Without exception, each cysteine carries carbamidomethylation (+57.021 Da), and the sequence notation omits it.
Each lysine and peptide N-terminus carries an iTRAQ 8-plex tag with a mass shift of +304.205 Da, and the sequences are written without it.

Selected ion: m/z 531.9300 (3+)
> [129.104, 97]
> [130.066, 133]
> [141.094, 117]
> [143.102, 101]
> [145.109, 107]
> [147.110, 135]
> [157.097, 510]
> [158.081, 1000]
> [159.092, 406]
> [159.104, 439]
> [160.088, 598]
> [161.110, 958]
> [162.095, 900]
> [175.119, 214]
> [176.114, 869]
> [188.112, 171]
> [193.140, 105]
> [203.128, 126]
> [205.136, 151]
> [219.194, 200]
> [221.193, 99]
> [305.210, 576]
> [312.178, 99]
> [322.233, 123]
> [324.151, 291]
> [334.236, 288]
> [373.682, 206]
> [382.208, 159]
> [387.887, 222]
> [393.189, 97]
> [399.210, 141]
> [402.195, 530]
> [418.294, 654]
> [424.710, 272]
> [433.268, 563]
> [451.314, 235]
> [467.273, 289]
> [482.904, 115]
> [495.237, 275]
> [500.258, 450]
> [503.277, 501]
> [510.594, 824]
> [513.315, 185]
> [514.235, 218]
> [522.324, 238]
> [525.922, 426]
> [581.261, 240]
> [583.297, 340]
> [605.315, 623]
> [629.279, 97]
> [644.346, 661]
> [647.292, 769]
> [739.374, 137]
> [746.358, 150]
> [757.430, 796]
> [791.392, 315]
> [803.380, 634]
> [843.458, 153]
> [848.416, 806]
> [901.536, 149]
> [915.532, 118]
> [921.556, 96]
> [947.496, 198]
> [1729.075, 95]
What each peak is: 175.119 is y1 +R | 312.178 is y2 +H | 399.210 is y3 +S | 500.258 is y4 +T | 647.292 is y5 +M(+15.99) | 324.151 is y5(2+) | 746.358 is y6 +V | 373.682 is y6(2+) | 803.380 is y7 +G | 402.195 is y7(2+) | 495.237 is y8(2+) +W | 581.261 is y10(2+) +N(+0.98)G | 433.268 is b1 +Q | 605.315 is b3 +N(+0.98)G | 791.392 is b4 +W | 848.416 is b5 +G | 947.496 is b6 +V | 583.297 is y5-CH4SO | 629.279 is y5-H2O | 393.189 is y7-H2O(2+) | 510.594 is precursor-CH4SO(3+) | 525.922 is precursor-H2O(3+) | 159.092 is Imm-W | 305.210 is tag ion
What it could be:
  QN(+0.98)GWGVM(+15.99)TSHR, probability 95%
Formula: C60[13C]7H104N21[15N]O21S | Calculated monoisotopic mass: 1592.7672 Da | Intensity explained: 43% | Cleavages seen: 9 of 10 | Order not shown by the fragments: N2-G3

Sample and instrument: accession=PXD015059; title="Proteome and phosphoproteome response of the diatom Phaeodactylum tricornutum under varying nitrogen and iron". The material is from Phaeodactylum tricornutum. Sample details: material: cells. Digestion of the proteins employed trypsin. Spectrometer: LTQ Orbitrap Velos.